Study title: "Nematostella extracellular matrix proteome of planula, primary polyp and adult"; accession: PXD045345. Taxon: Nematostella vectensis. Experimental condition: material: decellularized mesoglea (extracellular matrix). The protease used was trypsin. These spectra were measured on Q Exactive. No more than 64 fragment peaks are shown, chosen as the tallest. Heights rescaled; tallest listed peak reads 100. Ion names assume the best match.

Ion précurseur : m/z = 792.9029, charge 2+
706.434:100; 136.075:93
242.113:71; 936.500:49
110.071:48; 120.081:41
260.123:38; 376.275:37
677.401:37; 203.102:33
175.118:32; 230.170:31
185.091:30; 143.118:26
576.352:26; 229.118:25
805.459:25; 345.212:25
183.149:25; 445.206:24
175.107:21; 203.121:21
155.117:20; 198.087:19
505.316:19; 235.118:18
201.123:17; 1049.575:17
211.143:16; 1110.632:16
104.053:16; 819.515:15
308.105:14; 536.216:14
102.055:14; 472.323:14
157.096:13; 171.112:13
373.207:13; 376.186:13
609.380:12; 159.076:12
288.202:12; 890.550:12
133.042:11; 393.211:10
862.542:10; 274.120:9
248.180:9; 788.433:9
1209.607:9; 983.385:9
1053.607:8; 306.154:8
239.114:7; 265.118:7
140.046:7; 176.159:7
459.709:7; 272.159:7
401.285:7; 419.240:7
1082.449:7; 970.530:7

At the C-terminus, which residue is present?
That is lysine (K).

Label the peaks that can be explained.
[(376.28, "y1"), (505.32, "y2"), (576.35, "y3"), (677.40, "y4"), (805.46, "y5"), (936.50, "y6"), (1049.58, "y7"), (1209.61, "y8"), (229.12, "b2"), (376.19, "b3"), (536.22, "b4"), (788.43, "y5-NH3"), (201.12, "a2"), (102.06, "E immonium"), (104.05, "M immonium"), (120.08, "F immonium"), (133.04, "C(cam) immonium"), (230.17, "intact tag")]

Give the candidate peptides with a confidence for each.
DLFC(+57.02)IMQTAEK(+229.16), probability 0.99

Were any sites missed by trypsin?
It has none.

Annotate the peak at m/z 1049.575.
mz=1049.575; ion=y7; description=the last 7 residues (IMQTAEK), charge 1+